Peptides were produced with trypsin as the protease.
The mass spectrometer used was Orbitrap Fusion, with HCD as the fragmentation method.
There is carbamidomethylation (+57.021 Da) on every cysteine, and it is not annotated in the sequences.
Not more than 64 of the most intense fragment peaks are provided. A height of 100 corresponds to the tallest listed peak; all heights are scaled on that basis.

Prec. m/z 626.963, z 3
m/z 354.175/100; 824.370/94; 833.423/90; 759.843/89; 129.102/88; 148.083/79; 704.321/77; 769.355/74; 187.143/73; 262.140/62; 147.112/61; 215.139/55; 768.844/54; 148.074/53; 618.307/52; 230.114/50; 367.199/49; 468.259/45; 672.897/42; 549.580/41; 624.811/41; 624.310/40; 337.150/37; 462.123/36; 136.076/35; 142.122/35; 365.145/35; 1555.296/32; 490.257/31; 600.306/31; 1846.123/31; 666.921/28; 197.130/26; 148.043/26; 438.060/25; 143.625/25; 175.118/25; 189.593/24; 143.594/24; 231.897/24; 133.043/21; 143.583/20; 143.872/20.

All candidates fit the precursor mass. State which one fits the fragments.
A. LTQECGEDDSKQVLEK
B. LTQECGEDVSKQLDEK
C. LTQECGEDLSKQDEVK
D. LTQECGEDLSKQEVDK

Option: D; peptide: LTQECGEDLSKQEVDK.

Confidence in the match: 99%
Explained peaks: 147.112 -> y1, 262.140 -> y2, 490.257 -> y4, 618.307 -> y5, 833.423 -> y7, 624.310 -> y11²⁺, 704.321 -> y12²⁺, 768.844 -> y13²⁺, 215.139 -> b2, 759.843 -> b13²⁺, 129.102 -> y1-H2O, 600.306 -> y5-H2O, 824.370 -> y14-NH3²⁺, 197.130 -> b2-H2O, 187.143 -> a2, 230.114 -> internal-TQ, 133.043 -> Imm-C(cam), 624.811 -> y11²⁺ isotope